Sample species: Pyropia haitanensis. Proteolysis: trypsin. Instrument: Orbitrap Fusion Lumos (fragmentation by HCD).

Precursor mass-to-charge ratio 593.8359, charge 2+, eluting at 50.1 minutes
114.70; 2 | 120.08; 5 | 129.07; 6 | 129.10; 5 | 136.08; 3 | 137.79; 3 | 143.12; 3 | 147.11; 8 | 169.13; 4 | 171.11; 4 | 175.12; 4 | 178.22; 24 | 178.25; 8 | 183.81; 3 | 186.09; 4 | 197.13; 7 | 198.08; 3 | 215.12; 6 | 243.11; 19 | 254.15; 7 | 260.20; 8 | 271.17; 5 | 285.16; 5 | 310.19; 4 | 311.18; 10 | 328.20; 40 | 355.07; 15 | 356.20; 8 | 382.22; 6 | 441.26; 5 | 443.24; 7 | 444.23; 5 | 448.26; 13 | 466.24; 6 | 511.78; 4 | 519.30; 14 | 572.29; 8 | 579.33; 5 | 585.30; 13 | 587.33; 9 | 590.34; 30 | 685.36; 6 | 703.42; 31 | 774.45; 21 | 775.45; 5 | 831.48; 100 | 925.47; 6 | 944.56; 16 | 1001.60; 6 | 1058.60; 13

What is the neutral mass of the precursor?
Using (m/z − 1.00728) × 2, the mass is 1185.657 Da.

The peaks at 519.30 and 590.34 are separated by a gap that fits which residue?
The separation is 71.04, consistent with alanine (A) at residue mass 71.04.

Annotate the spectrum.
147.11 (y_1) | 260.20 (y_2) | 448.26 (y_4) | 519.30 (y_5) | 590.34 (y_6) | 703.42 (y_7) | 774.45 (y_8) | 831.48 (y_9) | 944.56 (y_10) | 1058.60 (y_12) | 129.07 (b_2) | 186.09 (b_3) | 243.11 (b_4) | 356.20 (b_5) | 129.10 (y_1-H2O) | 466.24 (b_7-H2O) | 579.33 (b_8-H2O) | 215.12 (a_4) | 328.20 (a_5) | 143.12 (internal GL-CO) | 171.11 (internal GL) | 285.16 (internal GGLG)

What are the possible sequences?
GAGGLGALAAGMLK (very strong, 99%)

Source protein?
Uncharacterized protein (I4F81_000607, A0ACC3BJ97, Pyropia yezoensis), residues 149 to 162.